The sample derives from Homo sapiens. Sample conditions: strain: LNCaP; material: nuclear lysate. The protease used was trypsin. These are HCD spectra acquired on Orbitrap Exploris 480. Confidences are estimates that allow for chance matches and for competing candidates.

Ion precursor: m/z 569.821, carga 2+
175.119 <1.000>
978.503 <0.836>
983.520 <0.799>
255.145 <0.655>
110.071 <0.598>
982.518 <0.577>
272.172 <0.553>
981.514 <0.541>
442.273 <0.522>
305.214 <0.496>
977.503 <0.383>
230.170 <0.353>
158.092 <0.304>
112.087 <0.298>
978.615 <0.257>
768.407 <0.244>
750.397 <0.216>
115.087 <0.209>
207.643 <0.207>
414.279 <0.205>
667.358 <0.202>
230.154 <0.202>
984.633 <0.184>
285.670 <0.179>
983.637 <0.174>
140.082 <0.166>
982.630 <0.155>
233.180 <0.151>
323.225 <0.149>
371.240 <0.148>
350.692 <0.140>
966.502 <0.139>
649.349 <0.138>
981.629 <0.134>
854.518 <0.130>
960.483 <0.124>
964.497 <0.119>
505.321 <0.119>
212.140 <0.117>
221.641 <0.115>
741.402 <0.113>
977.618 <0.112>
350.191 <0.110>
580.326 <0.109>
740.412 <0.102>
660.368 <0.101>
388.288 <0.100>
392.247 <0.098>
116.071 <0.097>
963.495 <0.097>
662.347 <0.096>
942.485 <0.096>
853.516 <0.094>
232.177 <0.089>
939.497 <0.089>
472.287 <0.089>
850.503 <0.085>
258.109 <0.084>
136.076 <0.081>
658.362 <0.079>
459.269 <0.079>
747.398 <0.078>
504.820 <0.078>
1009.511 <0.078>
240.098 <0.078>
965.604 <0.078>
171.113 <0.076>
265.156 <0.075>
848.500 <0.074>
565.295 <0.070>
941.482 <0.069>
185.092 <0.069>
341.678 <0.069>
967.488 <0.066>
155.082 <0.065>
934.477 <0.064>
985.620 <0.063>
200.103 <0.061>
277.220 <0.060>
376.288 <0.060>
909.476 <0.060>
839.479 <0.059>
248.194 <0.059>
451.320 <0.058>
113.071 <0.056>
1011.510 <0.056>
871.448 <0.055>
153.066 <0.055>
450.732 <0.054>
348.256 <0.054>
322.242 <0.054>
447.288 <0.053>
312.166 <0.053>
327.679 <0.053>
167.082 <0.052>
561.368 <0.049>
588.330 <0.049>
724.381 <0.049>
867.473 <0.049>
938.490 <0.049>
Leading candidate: (+304.21)-SSTSTVPR [99%]
PTMs: a TMTpro tag on the N-terminus | Calculated mass: 1137.6314 Da | Intensity explained: 30% | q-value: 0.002 | Taxon: Homo sapiens | Precursor neutral mass: 1137.627 Da | Order not fixed by the main ion series: none
Fragment matches: 175.12: y1; 272.17: y2; 371.24: y3; 472.29: y4; 660.37: y6; 747.40: y7; 392.25: b1; 580.33: b3; 667.36: b4; 768.41: b5; 867.47: b6; 158.09: y1-17; 255.15: y2-17; 649.35: b4-18; 750.40: b5-18; 740.41: a5; 839.48: a6; 112.09: immonium R-17; 305.21: intact tag